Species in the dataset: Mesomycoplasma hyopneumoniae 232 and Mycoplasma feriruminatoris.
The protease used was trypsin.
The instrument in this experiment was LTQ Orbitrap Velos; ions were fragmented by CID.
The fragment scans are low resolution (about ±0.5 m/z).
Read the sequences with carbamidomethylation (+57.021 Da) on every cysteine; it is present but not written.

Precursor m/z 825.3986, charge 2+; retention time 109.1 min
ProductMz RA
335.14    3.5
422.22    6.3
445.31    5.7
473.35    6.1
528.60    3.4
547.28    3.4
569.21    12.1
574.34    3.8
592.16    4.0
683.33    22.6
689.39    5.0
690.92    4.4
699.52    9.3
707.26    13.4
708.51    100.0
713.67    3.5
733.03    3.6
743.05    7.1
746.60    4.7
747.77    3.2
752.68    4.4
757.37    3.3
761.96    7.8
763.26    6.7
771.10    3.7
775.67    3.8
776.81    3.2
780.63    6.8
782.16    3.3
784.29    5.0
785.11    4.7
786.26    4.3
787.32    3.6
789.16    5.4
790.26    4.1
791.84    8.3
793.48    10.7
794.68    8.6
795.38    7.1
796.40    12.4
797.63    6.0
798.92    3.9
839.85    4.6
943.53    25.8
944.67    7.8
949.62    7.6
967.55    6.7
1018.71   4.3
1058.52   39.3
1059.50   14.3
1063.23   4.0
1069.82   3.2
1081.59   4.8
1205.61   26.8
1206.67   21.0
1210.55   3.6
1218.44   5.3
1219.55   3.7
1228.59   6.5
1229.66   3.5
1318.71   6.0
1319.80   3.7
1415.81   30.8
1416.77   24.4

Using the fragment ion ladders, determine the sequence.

Precursor at m/z 825.3986 and 2+, hence neutral mass 1648.783 Da.

The y series goes from the C-terminus, and its starting value is water plus a proton (19.018):
y? 335.14: +316.12 = a gap (could be C(+57.02) + R, in either order)
y? 422.22: +87.08 = S
y? 569.21: +146.99 = F
y? 683.33: +114.12 = N
y? 796.40: +113.07 = L/I
y? 943.53: +147.13 = F
y? 1058.52: +114.99 = D
y? 1205.61: +147.09 = F
y? 1318.71: +113.10 = L/I
y? 1415.81: +97.10 = P
Gap from the last y ion to MH+: 233.98 = a gap (could be A + Y, or F + S, or H + P, or M(+15.99) + S, in either order)

b series, N-terminal residue first, counted from a proton (1.007):
b? 445.31: +444.30 = a gap of unknown composition
b? 592.16: +146.85 = F
b? 707.26: +115.10 = D
b? 967.55: +260.29 = a gap (could be E + M, or F + L/I, or L/I + M(+15.99), or P + Y, in either order)
b? 1081.59: +114.04 = N
b? 1228.59: +147.00 = F

Reading, N- to C-terminus: (233.98 Da)PLFDFLNFS(316.12 Da) (unresolved stretches are given as masses). Leu and Ile weigh the same, so both are written L.

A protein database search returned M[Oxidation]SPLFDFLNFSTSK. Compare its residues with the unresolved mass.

- M[Oxidation]S: calculated 234.067, observed 233.98
- TSK: calculated 316.175, observed 316.12
Calculated mass 1648.781 Da; observed 1648.783 Da.

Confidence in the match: 0.99
Peak identities:
335.14: y3
422.22: y4
445.31: b4
569.21: y5
574.34: b5-H2O
592.16: b5
683.33: y6
689.39: b6-H2O
699.52: y12-H2O^2+
707.26: b6
708.51: y12^2+
796.40: y7
943.53: y8
944.67: y8 13C
967.55: b8
1058.52: y9
1059.50: y9 13C
1081.59: b9
1205.61: y10
1206.67: y10 13C
1210.55: b10-H2O
1228.59: b10
1229.66: b10 13C
1318.71: y11
1319.80: y11 13C
1415.81: y12
1416.77: y12 13C